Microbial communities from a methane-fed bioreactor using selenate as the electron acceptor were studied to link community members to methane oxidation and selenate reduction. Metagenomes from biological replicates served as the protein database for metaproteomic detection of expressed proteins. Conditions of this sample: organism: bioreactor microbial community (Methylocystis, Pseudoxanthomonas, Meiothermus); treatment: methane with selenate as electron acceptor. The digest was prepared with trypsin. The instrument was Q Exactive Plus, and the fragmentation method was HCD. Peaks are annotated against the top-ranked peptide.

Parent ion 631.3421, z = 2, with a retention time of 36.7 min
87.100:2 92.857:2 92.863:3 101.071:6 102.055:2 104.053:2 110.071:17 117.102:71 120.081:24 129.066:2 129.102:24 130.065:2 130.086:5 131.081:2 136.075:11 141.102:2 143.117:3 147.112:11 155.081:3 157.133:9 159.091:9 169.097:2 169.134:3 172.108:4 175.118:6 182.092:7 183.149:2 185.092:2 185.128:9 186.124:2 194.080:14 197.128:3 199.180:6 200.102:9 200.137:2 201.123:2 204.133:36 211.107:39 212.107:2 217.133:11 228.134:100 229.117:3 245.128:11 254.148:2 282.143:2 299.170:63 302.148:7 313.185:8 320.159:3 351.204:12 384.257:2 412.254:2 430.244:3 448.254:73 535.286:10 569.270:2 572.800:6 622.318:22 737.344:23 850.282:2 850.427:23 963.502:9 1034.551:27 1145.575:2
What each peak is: y1+ at 147.112 | y2+ at 204.133 | y3+ at 351.204 | y4+ at 448.254 | y5+ at 535.286 | y6+ at 622.318 | y7+ at 737.344 | y8+ at 850.427 | y9+ at 963.502 | y10+ at 1034.551 | b2+ at 228.134 | b3+ at 299.170 | b4+ at 412.254 | y1-H2O+ at 129.102 | y1-NH3+ at 130.086 | y2-H2O+ at 186.124 | y4-H2O+ at 430.244 | y11-NH3+ at 1145.575 | y11-H2O++ at 572.800 | b2-NH3+ at 211.107 | b3-NH3+ at 282.143 | a2+ at 200.137 | a4+ at 384.257 | int. AL-CO at 157.133 | int. QA-CO at 172.108 | int. SP at 185.092 | int. AL at 185.128 | int. QA at 200.102 | int. LD-CO at 201.123 | int. PF-CO at 217.133 | int. LD at 229.117 | int. PF at 245.128 | int. PFG at 302.148 | int. QAL at 313.185 | imm(Q) at 101.071 | imm(F) at 120.081
Proposed peptide: VQALLDSSPFGK, probability 0.99
Modifications: none
Elemental formula: C57H92N14O18
Calculated monoisotopic mass: 1260.6714 Da
Precursor error: -1.4 ppm
Intensity explained: 76%
Bond coverage: 10 of 11